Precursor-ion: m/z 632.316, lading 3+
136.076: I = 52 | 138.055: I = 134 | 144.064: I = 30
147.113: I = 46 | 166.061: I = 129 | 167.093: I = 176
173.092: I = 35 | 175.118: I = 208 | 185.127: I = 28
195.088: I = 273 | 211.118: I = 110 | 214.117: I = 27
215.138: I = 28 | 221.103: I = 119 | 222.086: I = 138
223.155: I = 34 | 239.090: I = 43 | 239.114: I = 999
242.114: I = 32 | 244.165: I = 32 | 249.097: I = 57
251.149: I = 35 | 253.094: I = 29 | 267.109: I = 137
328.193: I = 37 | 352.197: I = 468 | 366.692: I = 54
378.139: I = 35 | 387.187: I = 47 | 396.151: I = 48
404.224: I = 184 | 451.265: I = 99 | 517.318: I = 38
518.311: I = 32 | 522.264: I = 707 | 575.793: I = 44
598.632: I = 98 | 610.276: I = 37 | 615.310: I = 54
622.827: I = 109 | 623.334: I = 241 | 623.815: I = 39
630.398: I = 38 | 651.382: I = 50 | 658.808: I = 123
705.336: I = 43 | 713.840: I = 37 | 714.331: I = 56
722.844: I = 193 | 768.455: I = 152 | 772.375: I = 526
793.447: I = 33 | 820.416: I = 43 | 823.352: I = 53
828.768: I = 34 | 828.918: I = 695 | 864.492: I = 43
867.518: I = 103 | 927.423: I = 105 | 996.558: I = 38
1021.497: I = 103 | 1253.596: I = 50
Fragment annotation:
175.118,y1 +R
404.224,y3 +QT
366.692,y6 2+ +RGD
522.264,y9 2+ +VPD
658.808,y12 2+ +TGD
722.844,y13 2+ +Q
772.375,y14 2+ +V
828.918,y15 2+ +L
598.632,y16 3+ +H
239.114,b2 +TH
352.197,b3 +L
451.265,b4 +V
927.423,y8-NH3
713.840,y13-H2O 2+
714.331,y13-NH3 2+
221.103,b2-H2O
211.118,a2
223.155,internal HL-CO
251.149,internal HL
Potential peptides:
* THLVQTGDVPDRGDQTR 0.99
Modified residues: none | Formula: C77H127N27O29 | Intensity explained: 62% | Cleavages seen: 9 of 16 | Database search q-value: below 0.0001 | Source protein: Metallophosphoesterase (MXAN_5467, Q1D163) | Location: 83-99 | Stretches of unproven order: T6-D8, V9-D11, R12-D14, Q15-T16

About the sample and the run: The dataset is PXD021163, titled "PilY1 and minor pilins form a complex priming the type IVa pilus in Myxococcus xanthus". The sample analysed here came from Myxococcus xanthus DK 1622. Conditions of this sample: strain: DK1622 derivative. Proteolytic enzyme: trypsin. The instrument used was Q Exactive.